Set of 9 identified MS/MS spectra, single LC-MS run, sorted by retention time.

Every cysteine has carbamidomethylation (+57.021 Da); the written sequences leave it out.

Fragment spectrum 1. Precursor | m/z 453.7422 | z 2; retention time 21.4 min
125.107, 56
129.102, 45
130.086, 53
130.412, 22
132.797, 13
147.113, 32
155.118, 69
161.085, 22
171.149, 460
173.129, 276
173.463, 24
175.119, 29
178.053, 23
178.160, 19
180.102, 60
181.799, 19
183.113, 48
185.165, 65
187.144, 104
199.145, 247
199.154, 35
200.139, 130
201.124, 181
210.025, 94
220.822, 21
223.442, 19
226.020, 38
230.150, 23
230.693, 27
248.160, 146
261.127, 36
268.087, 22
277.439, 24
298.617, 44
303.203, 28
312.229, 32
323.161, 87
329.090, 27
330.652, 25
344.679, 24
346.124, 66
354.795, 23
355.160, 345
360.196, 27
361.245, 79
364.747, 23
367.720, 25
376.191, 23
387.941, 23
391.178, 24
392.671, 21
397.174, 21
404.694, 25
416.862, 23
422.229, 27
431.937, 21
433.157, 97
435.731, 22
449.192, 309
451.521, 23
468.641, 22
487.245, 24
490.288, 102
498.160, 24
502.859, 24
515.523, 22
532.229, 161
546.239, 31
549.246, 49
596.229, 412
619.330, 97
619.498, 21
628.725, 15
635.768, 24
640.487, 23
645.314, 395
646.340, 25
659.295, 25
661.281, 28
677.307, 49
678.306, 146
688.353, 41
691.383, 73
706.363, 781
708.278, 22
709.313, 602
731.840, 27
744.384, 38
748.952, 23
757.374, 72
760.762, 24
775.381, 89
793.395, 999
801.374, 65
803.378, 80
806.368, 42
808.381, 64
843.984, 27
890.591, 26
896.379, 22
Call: LSSEEITK
Assignment confidence: secure
Runners-up: none
Protein: ATP-dependent Clp protease, ATP-binding subunit ClpC (clpA, A0A916KN40); Protein's organism: Dehalococcoides mccartyi; Precursor neutral mass: 905.470 Da
Fragment matches: y1-H2O at 129.102 | y1-NH3 at 130.086 | y1 at 147.113 | a2 at 173.129 | b2-H2O at 183.113 | b2 at 201.124 | y2-H2O at 230.150 | y2 at 248.160 | y6-H2O^2 at 344.679 | internal-SEE at 346.124 | y3 at 361.245 | internal-SSEE at 433.157 | y4 at 490.288 | b5 at 546.239 | y5 at 619.330 | y6-H2O at 688.353 | y6 at 706.363 | y7-H2O at 775.381 | y7 at 793.395

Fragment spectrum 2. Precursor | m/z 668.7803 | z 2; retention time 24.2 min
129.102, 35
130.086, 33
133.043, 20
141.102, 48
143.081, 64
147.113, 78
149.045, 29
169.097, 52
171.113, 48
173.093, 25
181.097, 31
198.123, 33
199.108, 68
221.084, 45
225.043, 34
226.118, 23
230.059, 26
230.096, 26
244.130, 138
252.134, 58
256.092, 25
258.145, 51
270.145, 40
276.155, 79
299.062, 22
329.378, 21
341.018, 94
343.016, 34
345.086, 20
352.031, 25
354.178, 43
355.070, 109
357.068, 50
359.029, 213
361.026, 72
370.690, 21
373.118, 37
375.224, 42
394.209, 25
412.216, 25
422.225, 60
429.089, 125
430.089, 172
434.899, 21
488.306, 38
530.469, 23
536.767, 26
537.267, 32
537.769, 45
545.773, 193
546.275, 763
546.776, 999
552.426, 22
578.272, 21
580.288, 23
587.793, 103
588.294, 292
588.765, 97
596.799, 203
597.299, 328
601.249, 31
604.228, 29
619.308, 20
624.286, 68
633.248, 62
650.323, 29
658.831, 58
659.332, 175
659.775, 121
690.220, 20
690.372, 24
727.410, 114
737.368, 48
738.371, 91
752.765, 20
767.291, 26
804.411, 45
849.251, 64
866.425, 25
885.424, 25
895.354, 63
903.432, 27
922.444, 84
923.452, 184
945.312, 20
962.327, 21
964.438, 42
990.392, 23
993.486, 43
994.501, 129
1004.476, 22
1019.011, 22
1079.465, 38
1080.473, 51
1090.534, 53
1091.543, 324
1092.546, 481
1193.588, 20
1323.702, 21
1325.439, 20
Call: CPDCNSDIVEK
Assignment confidence: probable
Runners-up: none
Protein: DNA topoisomerase 1 (topA, A0A916KM91); Protein's organism: Dehalococcoides mccartyi; Precursor neutral mass: 1335.546 Da
Fragment matches: y1-H2O at 129.102 | y1-NH3 at 130.086 | a1 at 133.043 | y1 at 147.113 | a2 at 230.096 | y2-H2O at 258.145 | y2 at 276.155 | b3 at 373.118 | y3 at 375.224 | y4 at 488.306 | y10^2 at 588.765 | parent-H2O^2 at 659.775 | y6 at 690.372 | y7 at 804.411 | b7 at 849.251 | b8-NH3 at 945.312 | b8 at 962.327 | y8 at 964.438 | y9 at 1079.465 | y9+i at 1080.473
Probably co-isolated: AATPAGQLSDSSTK [z=2] - b2 at 143.081 | b3 at 244.130 | b5 at 412.216 | y4 at 422.225 | b7 at 597.299 | y6 at 624.286 | y7 at 737.368 | y9 at 922.444 | y10 at 993.486 | y11 at 1090.534

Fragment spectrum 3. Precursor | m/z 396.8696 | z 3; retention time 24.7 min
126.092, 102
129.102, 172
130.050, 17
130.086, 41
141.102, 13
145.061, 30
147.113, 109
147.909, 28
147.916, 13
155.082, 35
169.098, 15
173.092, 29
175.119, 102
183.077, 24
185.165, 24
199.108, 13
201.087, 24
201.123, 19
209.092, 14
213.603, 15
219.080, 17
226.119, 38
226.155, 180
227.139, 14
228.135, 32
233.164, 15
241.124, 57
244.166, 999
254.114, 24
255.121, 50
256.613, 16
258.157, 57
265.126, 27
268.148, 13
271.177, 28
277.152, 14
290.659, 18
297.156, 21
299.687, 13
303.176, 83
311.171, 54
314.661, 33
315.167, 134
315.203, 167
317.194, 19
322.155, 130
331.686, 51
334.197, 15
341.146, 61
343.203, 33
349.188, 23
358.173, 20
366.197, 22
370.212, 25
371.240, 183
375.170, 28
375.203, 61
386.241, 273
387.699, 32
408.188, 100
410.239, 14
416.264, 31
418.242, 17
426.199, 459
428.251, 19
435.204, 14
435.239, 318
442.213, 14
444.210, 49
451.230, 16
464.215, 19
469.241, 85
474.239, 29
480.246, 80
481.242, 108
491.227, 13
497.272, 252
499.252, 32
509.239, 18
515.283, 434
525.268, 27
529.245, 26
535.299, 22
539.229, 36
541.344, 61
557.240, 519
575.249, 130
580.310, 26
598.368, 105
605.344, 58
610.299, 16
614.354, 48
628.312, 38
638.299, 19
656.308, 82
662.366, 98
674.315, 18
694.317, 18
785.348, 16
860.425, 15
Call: EAKDMVEAAPK
Assignment confidence: secure
Runners-up: none
Protein: Large ribosomal subunit protein bL12 (rplL, Q3ZXY0); Protein's organism: Dehalococcoides mccartyi; Precursor neutral mass: 1187.587 Da
Fragment matches: y1-H2O at 129.102 | y1-NH3 at 130.086 | internal-AP-CO at 141.102 | y1 at 147.113 | internal-AP at 169.098 | a2 at 173.092 | b2-H2O at 183.077 | b2 at 201.087 | b4-H2O^2 at 213.603 | y2-H2O at 226.155 | y2-NH3 at 227.139 | y2 at 244.166 | b3-H2O at 311.171 | internal-AKD at 315.167 | y3 at 315.203 | internal-KDM at 375.170 | y4 at 386.241 | b4-H2O at 426.199 | b4 at 444.210 | b9-H2O^2 at 464.215 | internal-KDMV at 474.239 | y5-H2O at 497.272 | y5 at 515.283 | b5-H2O at 557.240 | b5 at 575.249 | y6 at 614.354 | b6-H2O at 656.308 | b6 at 674.315 | b7-H2O at 785.348 | y8 at 860.425

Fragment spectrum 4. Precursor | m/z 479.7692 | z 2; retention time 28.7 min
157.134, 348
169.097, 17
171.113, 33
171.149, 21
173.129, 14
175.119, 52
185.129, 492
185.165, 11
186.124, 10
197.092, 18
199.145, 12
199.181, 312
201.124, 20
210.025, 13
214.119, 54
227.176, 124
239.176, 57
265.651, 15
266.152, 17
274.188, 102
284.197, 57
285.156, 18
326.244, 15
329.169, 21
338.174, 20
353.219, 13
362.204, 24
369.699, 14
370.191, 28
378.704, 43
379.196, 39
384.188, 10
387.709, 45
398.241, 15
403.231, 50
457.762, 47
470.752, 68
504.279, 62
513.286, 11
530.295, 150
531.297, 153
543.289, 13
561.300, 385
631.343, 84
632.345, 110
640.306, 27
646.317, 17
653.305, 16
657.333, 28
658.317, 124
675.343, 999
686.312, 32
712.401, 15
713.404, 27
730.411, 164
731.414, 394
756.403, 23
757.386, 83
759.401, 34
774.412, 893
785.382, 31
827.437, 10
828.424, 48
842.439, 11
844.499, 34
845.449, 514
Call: IAVNGTEVR
Assignment confidence: secure
Runners-up: none
Protein: Large ribosomal subunit protein bL28 (rpmB, A0A916KMW9); Protein's organism: Dehalococcoides mccartyi; Precursor neutral mass: 957.524 Da
Fragment matches: a2 at 157.134 | internal-AV at 171.113 | y1 at 175.119 | b2 at 185.129 | internal-VN-CO at 186.124 | internal-VN at 214.119 | y2 at 274.188 | b3 at 284.197 | internal-AVN at 285.156 | y6-H2O^2 at 329.169 | y6^2 at 338.174 | y7-H2O^2 at 378.704 | y7-NH3^2 at 379.196 | y7^2 at 387.709 | b4 at 398.241 | y3 at 403.231 | y4 at 504.279 | y5-H2O at 543.289 | y5 at 561.300 | y6-H2O at 657.333 | y6-NH3 at 658.317 | y6 at 675.343 | y7-H2O at 756.403 | y7-NH3 at 757.386 | y7 at 774.412 | y8-H2O at 827.437 | y8-NH3 at 828.424 | y8 at 845.449
Probably co-isolated: LIVTPASQK [z=2] - b2 at 227.176 | b3 at 326.244 | y3 at 362.204 | y5 at 530.295 | y6 at 631.343 | y7 at 730.411

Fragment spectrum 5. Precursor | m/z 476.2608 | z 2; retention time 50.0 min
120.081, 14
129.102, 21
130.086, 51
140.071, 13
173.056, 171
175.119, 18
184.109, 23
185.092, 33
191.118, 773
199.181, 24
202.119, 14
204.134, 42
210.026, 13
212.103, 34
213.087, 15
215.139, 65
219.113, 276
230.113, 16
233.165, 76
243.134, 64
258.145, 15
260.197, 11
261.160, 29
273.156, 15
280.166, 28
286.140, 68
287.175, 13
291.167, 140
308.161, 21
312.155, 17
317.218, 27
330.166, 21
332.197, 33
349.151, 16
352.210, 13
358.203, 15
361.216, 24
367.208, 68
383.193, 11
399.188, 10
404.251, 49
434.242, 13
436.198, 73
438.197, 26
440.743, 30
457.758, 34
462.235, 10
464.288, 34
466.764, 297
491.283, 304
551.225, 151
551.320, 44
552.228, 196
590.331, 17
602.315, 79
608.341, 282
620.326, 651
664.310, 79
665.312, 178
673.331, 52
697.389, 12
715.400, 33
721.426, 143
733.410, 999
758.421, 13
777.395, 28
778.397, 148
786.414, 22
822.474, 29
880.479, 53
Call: AFIESLSGK
Assignment confidence: secure
Runners-up: none
Precursor neutral mass: 950.507 Da
Fragment matches: immonium F at 120.081 | y1-H2O at 129.102 | y1-NH3 at 130.086 | a2 at 191.118 | y2 at 204.134 | internal-IE-CO at 215.139 | b2 at 219.113 | internal-FI-CO at 233.165 | internal-IE at 243.134 | internal-LSG at 258.145 | internal-FI at 261.160 | y3-H2O at 273.156 | y3 at 291.167 | internal-IES-H2O at 312.155 | internal-IES at 330.166 | b3 at 332.197 | y7-H2O^2 at 358.203 | y7^2 at 367.208 | y4 at 404.251 | y8^2 at 440.743 | y5 at 491.283 | y6-H2O at 602.315 | y6 at 620.326 | y7-H2O at 715.400 | y7 at 733.410 | y8 at 880.479

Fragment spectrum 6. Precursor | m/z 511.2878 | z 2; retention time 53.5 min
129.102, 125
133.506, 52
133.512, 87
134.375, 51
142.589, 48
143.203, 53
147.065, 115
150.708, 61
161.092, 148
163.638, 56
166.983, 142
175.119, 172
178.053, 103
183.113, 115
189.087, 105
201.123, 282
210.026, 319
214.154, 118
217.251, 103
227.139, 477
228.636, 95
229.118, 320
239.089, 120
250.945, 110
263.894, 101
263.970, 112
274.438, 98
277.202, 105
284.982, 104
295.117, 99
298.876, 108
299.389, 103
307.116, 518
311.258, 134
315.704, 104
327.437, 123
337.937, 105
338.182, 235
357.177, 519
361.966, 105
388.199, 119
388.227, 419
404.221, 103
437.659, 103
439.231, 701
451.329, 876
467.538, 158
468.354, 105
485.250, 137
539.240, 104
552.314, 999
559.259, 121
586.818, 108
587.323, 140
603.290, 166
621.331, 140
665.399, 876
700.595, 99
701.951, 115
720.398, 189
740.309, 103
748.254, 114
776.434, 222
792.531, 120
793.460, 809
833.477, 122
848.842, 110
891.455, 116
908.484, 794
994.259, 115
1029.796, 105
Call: LDQLLTYR
Assignment confidence: secure
Runners-up: none
Protein: ATP-binding protein, DnaC family (cbdbA512, A0A916KM10); Protein's organism: Dehalococcoides mccartyi; Precursor neutral mass: 1020.561 Da
Fragment matches: y1 at 175.119 | a2 at 201.123 | b2 at 229.118 | y2 at 338.182 | b3 at 357.177 | y6-H2O^2 at 388.227 | y3 at 439.231 | y4 at 552.314 | y5 at 665.399 | y6-NH3 at 776.434 | y6 at 793.460 | y7-NH3 at 891.455 | y7 at 908.484

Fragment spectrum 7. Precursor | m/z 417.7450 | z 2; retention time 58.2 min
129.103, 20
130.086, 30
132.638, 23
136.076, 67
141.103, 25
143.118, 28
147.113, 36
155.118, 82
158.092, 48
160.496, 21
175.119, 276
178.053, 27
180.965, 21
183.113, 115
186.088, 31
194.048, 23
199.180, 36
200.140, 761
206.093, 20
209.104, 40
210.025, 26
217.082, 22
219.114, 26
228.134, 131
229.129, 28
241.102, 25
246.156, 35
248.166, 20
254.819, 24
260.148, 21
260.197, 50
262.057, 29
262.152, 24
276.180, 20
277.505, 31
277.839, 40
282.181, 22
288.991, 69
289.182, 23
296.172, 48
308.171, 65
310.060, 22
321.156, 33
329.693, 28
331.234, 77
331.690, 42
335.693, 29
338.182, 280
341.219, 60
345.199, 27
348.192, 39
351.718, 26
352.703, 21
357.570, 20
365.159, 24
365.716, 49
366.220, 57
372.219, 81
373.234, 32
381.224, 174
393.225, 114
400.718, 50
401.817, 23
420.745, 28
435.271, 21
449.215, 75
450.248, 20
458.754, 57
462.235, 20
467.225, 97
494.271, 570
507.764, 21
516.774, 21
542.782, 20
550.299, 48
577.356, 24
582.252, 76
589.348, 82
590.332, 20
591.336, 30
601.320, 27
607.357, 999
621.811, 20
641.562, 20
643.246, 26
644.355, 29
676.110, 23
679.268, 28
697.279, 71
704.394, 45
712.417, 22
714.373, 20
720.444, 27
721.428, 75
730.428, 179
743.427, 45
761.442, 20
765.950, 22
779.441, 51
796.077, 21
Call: NLLTFAR
Assignment confidence: secure
Runners-up: none
Precursor neutral mass: 833.475 Da
Fragment matches: y1-NH3 at 158.092 | y1 at 175.119 | a2 at 200.140 | internal-FA at 219.114 | b2 at 228.134 | y2-NH3 at 229.129 | y2 at 246.156 | b3 at 341.219 | y6-H2O^2 at 351.718 | y3 at 393.225 | y4 at 494.271 | y5-H2O at 589.348 | y5-NH3 at 590.332 | y5 at 607.357 | y6 at 720.444

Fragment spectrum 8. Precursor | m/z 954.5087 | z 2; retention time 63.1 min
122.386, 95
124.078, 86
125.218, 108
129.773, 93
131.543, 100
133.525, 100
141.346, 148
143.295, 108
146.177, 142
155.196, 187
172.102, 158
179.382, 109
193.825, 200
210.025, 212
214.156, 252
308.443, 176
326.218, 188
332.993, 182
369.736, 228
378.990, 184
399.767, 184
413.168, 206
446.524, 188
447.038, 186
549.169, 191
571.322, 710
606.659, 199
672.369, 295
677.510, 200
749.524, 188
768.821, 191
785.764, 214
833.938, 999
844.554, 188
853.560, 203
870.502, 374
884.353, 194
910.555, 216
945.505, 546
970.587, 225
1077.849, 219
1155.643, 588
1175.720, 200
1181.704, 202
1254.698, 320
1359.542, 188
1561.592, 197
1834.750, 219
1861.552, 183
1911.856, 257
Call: QLPEGEVGEVVVTPVNNK
Assignment confidence: probable
Runners-up: none
Protein: Acyl-CoA synthetase (AMP-forming) / AMP-acid ligase (cbdbA894, A0A916KMG7); Protein's organism: Dehalococcoides mccartyi; Precursor neutral mass: 1907.003 Da
Fragment matches: a2 at 214.156 | internal-PEGE at 413.168 | y5 at 571.322 | y6 at 672.369 | y16^2 at 833.938 | y8 at 870.502 | parent-H2O^2 at 945.505 | y11 at 1155.643 | y12 at 1254.698

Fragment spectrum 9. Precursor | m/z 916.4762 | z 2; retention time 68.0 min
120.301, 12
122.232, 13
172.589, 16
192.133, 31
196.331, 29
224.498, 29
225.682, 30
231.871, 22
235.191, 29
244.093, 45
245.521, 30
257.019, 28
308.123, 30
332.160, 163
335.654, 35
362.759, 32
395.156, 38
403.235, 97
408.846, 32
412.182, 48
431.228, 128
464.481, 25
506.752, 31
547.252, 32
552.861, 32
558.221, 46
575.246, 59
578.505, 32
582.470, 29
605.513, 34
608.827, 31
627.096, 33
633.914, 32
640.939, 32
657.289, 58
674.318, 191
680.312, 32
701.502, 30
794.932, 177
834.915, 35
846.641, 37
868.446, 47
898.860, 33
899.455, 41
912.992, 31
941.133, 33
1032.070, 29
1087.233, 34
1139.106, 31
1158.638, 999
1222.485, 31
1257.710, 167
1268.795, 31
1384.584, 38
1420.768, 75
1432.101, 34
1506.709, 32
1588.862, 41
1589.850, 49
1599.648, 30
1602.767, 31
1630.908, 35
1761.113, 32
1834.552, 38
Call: NEPAYVPQTASTLAEIK
Assignment confidence: probable
Runners-up: none
Protein: Hydrolase, TatD family (cbdbA887, A0A916P4X5); Protein's organism: Dehalococcoides mccartyi; Precursor neutral mass: 1830.938 Da
Fragment matches: b2 at 244.093 | internal-PAY at 332.160 | b4-NH3 at 395.156 | b4 at 412.182 | internal-PAYV at 431.228 | a5 at 547.252 | b5-NH3 at 558.221 | b5 at 575.246 | b6-NH3 at 657.289 | b6 at 674.318 | y15^2 at 794.932 | y11 at 1158.638 | y12 at 1257.710 | y13 at 1420.768 | y15 at 1588.862

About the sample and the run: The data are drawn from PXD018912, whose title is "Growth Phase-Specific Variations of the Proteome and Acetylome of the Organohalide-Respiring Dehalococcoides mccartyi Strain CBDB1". Sample origin: Dehalococcoides mccartyi CBDB1. Urea lysis with freeze/thaw and sonication, DTT/IAA, trypsin digestion, C18 desalting; acetyl-lysine peptides enriched with PTMScan antibody beads; nanoLC C18 100 min gradient, Orbitrap Fusion or Q Exactive HF, HCD data-dependent acquisition. Conditions of this sample: strain: CBDB1; material: cells; medium: carbonate-buffered synthetic medium with acetate, hydrogen and 1,2,3-trichlorobenzene. Proteolysis: trypsin.